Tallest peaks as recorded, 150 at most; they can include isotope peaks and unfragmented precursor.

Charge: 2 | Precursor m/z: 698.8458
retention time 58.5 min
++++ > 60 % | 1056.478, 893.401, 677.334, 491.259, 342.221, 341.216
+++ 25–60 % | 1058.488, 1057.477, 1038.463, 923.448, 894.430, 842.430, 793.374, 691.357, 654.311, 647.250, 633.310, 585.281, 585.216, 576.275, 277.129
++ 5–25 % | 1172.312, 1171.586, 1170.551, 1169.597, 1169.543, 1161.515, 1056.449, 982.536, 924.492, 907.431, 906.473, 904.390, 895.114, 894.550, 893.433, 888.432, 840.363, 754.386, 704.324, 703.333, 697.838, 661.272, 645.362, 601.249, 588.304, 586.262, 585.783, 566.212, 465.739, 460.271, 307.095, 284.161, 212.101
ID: NIIYTDWTASGR (0.90)
Explained intensity: 44%
Neutral mass: 1395.677 Da
Fragment matches: b3 at 341.216, y5 at 491.259, y10-H2O^2 at 576.275, y10^2 at 585.281, y10^2 13C at 585.783, b5-NH3 at 588.304, y11-NH3^2 at 633.310, y6 at 677.334, b6-NH3 at 703.333, b7-H2O at 888.432, y8 at 893.401, y9-H2O at 1038.463, y9 at 1056.478, y9 13C at 1057.477, y10 at 1169.543, y10 13C at 1170.551

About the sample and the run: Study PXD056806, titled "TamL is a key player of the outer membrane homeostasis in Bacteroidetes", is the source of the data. Material from Flavobacterium johnsoniae was analysed. The sample: medium: CYE medium. Peptides were generated by digestion with trypsin. The mass spectrometer was timsTOF Pro.